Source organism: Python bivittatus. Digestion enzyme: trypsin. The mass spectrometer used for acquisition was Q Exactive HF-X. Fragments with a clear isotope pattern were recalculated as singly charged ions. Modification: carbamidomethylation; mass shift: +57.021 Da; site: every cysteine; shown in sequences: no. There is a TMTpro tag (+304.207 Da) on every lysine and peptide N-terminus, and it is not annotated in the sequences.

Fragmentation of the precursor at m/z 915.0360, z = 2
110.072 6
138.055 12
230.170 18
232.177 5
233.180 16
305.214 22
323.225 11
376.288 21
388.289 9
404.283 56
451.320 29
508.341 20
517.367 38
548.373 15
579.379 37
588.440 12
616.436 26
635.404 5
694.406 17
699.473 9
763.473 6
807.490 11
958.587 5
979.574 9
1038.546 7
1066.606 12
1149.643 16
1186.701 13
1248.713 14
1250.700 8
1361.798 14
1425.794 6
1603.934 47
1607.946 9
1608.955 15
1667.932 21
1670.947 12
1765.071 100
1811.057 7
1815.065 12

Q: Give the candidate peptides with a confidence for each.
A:
  VIVM[Oxidation]SATLDAGK (secure)

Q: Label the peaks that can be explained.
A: 305.214 [tag ion], 376.288 [a1], 404.283 [b1], 451.320 [y1], 508.341 [y2], 517.367 [b2], 579.379 [y3], 588.440 [a3], 616.436 [b3], 694.406 [y4], 699.473 [b4-CH4SO], 763.473 [b4], 807.490 [y5], 958.587 [b7-CH4SO], 979.574 [y7], 1066.606 [y8], 1149.643 [y9-CH4SO], 1186.701 [b9-CH4SO], 1248.713 [y10-CH4SO], 1250.700 [b9], 1361.798 [y11-CH4SO], 1425.794 [y11]

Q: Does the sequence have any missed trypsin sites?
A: No site was missed.